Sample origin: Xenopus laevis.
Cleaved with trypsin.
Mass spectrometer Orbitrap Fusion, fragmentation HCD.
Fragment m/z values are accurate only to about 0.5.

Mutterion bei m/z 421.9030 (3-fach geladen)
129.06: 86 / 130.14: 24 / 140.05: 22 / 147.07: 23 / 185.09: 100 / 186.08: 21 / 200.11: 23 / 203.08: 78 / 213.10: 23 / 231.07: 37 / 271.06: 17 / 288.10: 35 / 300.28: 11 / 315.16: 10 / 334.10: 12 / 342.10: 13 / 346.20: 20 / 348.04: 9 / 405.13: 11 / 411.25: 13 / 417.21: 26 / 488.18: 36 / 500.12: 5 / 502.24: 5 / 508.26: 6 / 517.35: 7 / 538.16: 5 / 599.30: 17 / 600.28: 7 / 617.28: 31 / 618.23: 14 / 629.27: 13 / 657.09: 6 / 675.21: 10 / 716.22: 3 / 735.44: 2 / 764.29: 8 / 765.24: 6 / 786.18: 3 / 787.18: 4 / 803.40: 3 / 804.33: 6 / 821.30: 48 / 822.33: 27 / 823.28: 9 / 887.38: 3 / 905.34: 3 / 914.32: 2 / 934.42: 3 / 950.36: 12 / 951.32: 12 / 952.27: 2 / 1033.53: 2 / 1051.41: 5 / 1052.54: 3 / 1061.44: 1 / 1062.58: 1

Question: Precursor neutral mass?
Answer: 1262.687 Da, from (m/z − 1.00728) × 3.

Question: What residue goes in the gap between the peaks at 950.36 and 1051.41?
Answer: The spacing of 101.05 matches threonine (T), whose residue mass is 101.05.

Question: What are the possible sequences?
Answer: IVTEGFEAAKAK (confidence 99%)

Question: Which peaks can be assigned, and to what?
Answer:
ion	m/z
y1-H2O+	129.06
y1+	147.07
a2+	185.09
y2-H2O+	200.11
b2+	213.10
y6-H2O++	300.28
b6-H2O++	315.16
y3+	346.20
y8++	411.25
y4+	417.21
y5+	488.18
b5+	500.12
y10-H2O++	517.35
y6-H2O+	599.30
y6+	617.28
y6+ isotope	618.23
b6-H2O+	629.27
y7+	764.29
y8-H2O+	803.40
y8-NH3+	804.33
y8+	821.30
y8+ isotope	822.33
y9+	950.36
y10+	1051.41
y10+ isotope	1052.54

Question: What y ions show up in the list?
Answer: y1, y3, y4, y5, y6, y7, y8, y9 and y10.

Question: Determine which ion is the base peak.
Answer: m/z 185.09 is a2+: the first 2 residues (IV), charge 1+, minus CO.

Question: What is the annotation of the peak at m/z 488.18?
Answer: That peak, m/z 488.18, is y5+: the last 5 residues (AAKAK), charge 1+.

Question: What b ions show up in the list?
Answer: b2 and b5.